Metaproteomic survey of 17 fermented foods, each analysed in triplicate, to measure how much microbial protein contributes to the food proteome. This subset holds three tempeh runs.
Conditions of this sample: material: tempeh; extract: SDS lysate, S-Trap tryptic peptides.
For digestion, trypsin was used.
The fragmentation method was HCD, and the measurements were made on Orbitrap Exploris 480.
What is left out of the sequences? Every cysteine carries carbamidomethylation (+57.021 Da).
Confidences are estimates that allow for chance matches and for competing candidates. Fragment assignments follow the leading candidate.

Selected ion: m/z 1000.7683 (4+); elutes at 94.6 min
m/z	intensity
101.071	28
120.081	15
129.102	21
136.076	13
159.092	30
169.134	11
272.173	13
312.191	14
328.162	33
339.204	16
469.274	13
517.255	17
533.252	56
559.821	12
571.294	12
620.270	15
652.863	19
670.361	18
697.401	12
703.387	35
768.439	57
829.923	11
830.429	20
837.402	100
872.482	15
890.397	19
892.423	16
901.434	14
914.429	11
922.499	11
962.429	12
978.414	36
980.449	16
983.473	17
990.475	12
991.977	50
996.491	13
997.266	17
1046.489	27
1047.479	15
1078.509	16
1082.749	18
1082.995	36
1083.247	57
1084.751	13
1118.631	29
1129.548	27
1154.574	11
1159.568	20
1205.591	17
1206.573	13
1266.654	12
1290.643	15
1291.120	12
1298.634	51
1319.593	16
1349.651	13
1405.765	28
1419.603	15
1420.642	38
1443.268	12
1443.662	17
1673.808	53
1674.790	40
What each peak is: y4 (533.252), y8 (978.414), y20 2+ (1129.548), y23 2+ (1298.634), precursor-NH3 4+ (996.491), imm Q (101.071), imm W (159.092)
Ranking:
- GIRVNGVAPGPVWTPIQPASKPAEMIQNLGCEVPM[+15.9949]NR - possible